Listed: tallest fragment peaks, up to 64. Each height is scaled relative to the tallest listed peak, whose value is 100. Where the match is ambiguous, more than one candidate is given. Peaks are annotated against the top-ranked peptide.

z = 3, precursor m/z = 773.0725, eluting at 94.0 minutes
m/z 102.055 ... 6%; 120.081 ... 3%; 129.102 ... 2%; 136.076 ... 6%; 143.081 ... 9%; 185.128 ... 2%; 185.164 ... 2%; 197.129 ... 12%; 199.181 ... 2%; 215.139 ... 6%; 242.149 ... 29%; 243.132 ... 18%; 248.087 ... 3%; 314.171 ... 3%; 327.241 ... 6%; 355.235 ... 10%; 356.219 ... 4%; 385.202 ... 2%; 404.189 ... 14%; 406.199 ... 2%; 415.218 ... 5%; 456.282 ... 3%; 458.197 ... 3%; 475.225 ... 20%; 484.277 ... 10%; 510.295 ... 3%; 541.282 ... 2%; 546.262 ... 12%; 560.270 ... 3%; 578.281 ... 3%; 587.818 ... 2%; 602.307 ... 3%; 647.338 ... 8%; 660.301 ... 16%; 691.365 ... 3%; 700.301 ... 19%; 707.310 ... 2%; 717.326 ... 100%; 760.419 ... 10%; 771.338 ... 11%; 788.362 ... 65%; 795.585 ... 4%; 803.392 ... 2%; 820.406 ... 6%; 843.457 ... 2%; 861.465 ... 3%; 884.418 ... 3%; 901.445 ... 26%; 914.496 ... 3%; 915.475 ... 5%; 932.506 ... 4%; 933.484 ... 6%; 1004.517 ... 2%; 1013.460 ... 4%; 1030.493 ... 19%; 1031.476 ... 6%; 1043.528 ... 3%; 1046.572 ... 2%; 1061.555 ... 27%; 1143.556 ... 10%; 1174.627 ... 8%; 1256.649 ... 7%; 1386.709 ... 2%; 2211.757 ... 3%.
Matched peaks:
102.055: imm(E)
136.076: imm(Y)
143.081: b2
185.128: internal-LA
197.129: internal-LT-H2O
215.139: internal-LT
242.149: b3
243.132: internal-LE
248.087: y2
314.171: internal-AEI
327.241: a4
355.235: b4
356.219: internal-EIL
404.189: y3
406.199: internal-LEY
415.218: internal-LTAE
456.282: a5
458.197: y4-NH3
475.225: y4
484.277: b5
546.262: y5
647.338: b6
660.301: y6
700.301: y7-NH3
717.326: y7
760.419: b7
771.338: y8-NH3
788.362: y8
843.457: b8-H2O
861.465: b8
884.418: y9-NH3
901.445: y9
914.496: b9-H2O
932.506: b9
1013.460: y10-NH3
1030.493: y10
1043.528: b10-H2O
1061.555: b10
1174.627: b11
1256.649: y12
Top hit: AAVLEYLTAEILELAGNAARDN
Reliability: high
Modifications: none
Intensity explained: 86%
Backbone bonds with an ion: 19 of 21
Order not fixed by the main ion series: D21-N22

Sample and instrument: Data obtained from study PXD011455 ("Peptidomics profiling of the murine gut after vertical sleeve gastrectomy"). The sample originates from Mus musculus. Recorded for this sample: extract: 80% acetonitrile supernatant, HLB solid phase extraction, reduced and alkylated peptides. Peptides analyzed as is, no protease digest. Instrument | Q Exactive.